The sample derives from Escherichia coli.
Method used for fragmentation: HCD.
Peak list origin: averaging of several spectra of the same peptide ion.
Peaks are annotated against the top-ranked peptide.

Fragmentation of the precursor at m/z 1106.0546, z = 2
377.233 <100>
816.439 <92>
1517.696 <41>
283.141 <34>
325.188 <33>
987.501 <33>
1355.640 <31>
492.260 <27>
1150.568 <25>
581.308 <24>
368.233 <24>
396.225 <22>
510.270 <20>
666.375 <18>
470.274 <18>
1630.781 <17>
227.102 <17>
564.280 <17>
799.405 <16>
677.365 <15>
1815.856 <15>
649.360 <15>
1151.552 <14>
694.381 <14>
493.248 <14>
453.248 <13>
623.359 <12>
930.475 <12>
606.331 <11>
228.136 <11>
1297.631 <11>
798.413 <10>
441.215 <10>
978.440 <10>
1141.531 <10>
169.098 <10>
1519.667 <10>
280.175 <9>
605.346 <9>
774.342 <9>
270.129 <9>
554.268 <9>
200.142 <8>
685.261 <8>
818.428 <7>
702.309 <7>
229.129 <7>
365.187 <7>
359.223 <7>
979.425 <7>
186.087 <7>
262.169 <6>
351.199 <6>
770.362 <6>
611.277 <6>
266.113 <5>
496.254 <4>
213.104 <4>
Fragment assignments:
y2	280.175
y3	377.233
y4	492.260
y5	605.346
y7	816.439
y8	930.475
y9	987.501
y10	1150.568
y11	1297.631
y13	1517.696
y14	1630.781
y16	1815.856
b2	169.098
b3	283.141
b4	396.225
b5	453.248
b6	581.308
b7	694.381
y2-H2O	262.169
y3-H2O	359.223
y7-H2O	798.413
y7-NH3	799.405
b3-NH3	266.113
b6-NH3	564.280
b7-NH3	677.365
a4	368.233
internal GQ	186.087
internal NL-CO	200.142
internal PE	227.102
internal NL	228.136
internal PNL	325.188
internal PNLGQ	510.270
internal PNLGQL	623.359
y10 iso1	1151.552
Proposed peptide: APNLGQLYGFYGNPNLDPEK[Label:2H(4)] [high]
Chemical formula: C101H143[2H]4N25O31 | Monoisotopic mass: 2210.0946 Da | Cleavages seen: 15 of 19 | Species: Escherichia coli | Residues the ladder does not order: A1-P2, Y8-G9, P14-N15, E19-K20